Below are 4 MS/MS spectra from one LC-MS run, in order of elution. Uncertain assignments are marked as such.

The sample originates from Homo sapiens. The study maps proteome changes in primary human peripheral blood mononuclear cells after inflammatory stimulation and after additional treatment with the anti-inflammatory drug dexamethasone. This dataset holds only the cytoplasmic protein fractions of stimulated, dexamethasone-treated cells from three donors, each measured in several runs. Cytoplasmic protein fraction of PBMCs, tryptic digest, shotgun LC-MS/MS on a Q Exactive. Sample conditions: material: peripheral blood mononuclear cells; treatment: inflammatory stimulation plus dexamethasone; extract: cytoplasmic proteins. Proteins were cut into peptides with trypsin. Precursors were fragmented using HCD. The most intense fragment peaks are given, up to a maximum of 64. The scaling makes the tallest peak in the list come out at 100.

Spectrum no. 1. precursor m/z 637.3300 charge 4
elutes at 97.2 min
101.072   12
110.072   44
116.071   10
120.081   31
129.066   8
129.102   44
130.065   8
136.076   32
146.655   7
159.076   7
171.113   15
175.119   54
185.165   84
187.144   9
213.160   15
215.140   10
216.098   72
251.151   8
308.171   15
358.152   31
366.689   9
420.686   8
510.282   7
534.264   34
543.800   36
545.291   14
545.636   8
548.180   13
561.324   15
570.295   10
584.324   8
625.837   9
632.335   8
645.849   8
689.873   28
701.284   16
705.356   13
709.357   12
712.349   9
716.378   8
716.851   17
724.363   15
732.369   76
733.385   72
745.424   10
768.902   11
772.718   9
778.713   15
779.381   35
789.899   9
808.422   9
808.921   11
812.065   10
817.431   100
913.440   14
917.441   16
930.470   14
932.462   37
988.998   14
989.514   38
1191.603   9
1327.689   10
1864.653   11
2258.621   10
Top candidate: IVYGHLDDPASQEIERGKSYLR [99%]
Annotated peaks: 101.072 -> Q immonium | 110.072 -> H immonium | 136.076 -> Y immonium | 159.076 -> int. AS | 175.119 -> y(1) | 185.165 -> a(2) | 213.160 -> b(2) | 216.098 -> int. SQ | 251.151 -> int. HL | 308.171 -> int. GHL | 358.152 -> int. YGH | 545.291 -> y(14)^3 | 561.324 -> y(9)^2 | 570.295 -> b(5) | 625.837 -> y(10)^2 | 689.873 -> y(11)^2 | 705.356 -> y(18)^3 | 724.363 -> y(19)^3 | 733.385 -> y(12)^2 | 768.902 -> y(13)^2 | 778.713 -> y(20)^3 | 808.422 -> y(14)-H2O^2 | 808.921 -> y(14)-NH3^2 | 817.431 -> y(14)^2 | 913.440 -> b(8) | 932.462 -> y(16)^2 | 988.998 -> y(17)^2

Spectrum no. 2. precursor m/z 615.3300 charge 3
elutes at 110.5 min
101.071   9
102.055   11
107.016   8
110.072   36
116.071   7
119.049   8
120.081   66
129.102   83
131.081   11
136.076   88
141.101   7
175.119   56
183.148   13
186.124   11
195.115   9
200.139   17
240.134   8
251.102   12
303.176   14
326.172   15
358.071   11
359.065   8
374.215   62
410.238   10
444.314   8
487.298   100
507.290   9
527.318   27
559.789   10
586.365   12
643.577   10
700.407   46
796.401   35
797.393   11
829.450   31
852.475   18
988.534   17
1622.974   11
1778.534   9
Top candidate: AKVVEPLDYENVIAQR [90%]
Annotated peaks: 101.071 -> Q immonium | 102.055 -> E immonium | 136.076 -> Y immonium | 141.101 -> b(3)-H2O^2 | 175.119 -> y(1) | 200.139 -> b(2) | 303.176 -> y(2) | 326.172 -> int. VEP | 374.215 -> y(3) | 487.298 -> y(4) | 527.318 -> b(5) | 586.365 -> y(5) | 700.407 -> y(6) | 829.450 -> y(7) | 852.475 -> b(8)

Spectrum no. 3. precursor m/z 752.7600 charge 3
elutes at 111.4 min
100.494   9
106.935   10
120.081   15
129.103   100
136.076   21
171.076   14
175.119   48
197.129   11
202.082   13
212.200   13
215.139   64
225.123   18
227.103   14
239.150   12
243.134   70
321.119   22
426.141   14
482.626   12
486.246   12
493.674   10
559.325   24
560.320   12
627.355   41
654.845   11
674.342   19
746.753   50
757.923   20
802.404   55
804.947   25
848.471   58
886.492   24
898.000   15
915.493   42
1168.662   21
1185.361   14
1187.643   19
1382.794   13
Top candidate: ELIQKELTIGSKLQDAEIAR picked at isotope +1 [90%]
Annotated peaks: 175.119 -> y(1) | 215.139 -> a(2) | 225.123 -> b(2)-H2O | 243.134 -> b(2) | 559.325 -> y(5) | 674.342 -> y(6) | 746.753 -> precursor-NH3^3 | 757.923 -> y(14)^2 | 802.404 -> y(7) | 886.492 -> y(16)^2 | 915.493 -> y(8) | 1187.643 -> y(11)

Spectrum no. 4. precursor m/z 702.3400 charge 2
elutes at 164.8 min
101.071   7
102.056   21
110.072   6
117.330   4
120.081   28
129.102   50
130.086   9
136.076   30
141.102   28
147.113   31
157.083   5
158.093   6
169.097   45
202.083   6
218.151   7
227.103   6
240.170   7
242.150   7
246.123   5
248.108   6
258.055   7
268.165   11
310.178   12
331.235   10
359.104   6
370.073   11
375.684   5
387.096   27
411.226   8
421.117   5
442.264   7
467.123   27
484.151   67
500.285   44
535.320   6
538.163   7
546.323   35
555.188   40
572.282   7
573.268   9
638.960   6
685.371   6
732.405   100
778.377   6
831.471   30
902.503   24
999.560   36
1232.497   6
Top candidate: C[Carbamidomethyl]NEPAVWSQLAK picked at isotope +1 [65%]; else C[Carbamidomethyl]N[Deamidated]EPAVWSQLAK [25%]
A deamidated peptide is hard to tell from a heavier isotope of the unmodified one.
Annotated peaks, assuming the first: 101.071 -> Q immonium | 102.056 -> E immonium | 129.102 -> y(1)-H2O | 130.086 -> y(1)-NH3 | 141.102 -> int. PA-CO | 147.113 -> y(1) | 169.097 -> int. PA | 218.151 -> y(2) | 227.103 -> int. EP | 242.150 -> int. QL | 258.055 -> b(2)-NH3 | 268.165 -> int. PAV | 331.235 -> y(3) | 387.096 -> b(3)-NH3 | 442.264 -> y(4)-NH3 | 484.151 -> b(4)-NH3 | 500.285 -> y(9)^2 | 546.323 -> y(5) | 555.188 -> b(5)-NH3 | 732.405 -> y(6) | 831.471 -> y(7) | 902.503 -> y(8) | 999.560 -> y(9)